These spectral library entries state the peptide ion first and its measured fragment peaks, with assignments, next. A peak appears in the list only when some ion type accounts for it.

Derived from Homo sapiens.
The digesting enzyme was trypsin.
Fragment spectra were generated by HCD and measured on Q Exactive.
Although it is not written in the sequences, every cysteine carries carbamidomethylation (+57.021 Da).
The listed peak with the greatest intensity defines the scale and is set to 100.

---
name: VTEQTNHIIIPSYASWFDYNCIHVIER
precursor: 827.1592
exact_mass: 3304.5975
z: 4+
productMz: [110.0711, 120.0806, 136.0756, 157.0969, 159.0914, 167.0811, 173.1283, 175.1188, 185.0918, 201.1229, 417.2451, 462.2328, 479.2607, 516.3160, 518.7737, 575.3188, 653.3748, 719.6664, 733.3452, 869.9053, 905.4227, 923.4578, 926.4863, 1036.5382, 1040.5258, 1079.0027, 1149.6234, 1203.5940, 1318.6193, 1465.6879]
rel: [60, 40, 100, 17, 66, 17, 24, 43, 30, 23, 24, 24, 25, 17, 27, 31, 38, 75, 27, 27, 25, 33, 15, 69, 19, 83, 77, 16, 19, 16]
label: ["imm H", "imm F", "imm Y", "int. PS-CO", "imm W", "int. PS-H2O", "a2", "y1", "int. PS", "b2", "y3", "b8++", "int. HVIE", "y4", "b9++", "b10++", "y5", "y17+++", "y11++", "y13++", "y14++", "b8", "y7", "b9", "y8", "y17++", "b10", "y9", "y10", "y11"]
ID confidence: strong

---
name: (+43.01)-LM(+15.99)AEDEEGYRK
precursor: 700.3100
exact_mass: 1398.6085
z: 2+
productMz: [112.0864, 129.1021, 130.0863, 136.0755, 147.1127, 157.0962, 304.1312, 523.3001, 668.3112, 781.3848, 896.4155, 1025.4441, 1096.4828]
rel: [8, 100, 22, 33, 29, 13, 11, 7, 7, 7, 10, 6, 12]
label: ["imm R-NH3", "a1", "y1-NH3", "imm Y", "y1", "b1", "b2", "y4", "precursor-CH4SO++", "y6", "y7", "y8", "y9"]
ID confidence: strong